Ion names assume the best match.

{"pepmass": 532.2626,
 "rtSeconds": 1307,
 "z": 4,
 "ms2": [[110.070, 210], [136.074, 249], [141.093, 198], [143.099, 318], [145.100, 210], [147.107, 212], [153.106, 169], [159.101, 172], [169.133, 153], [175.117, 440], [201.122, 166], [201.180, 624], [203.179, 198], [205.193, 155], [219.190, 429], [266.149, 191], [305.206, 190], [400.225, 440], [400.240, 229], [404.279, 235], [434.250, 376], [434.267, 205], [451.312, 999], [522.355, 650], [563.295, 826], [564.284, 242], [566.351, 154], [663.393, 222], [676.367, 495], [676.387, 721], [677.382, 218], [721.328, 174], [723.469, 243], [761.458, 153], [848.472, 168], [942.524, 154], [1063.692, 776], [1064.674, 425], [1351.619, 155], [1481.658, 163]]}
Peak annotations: -
Best hit: no confident match

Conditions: The sample derives from Arachis hypogaea. Recorded for this sample: run type: fraction series; material: shell; extract: high-pH reversed-phase peptide fraction; itraq channels: mixed treatment conditions. The proteins had been digested by trypsin. Source instrument: TripleTOF 5600.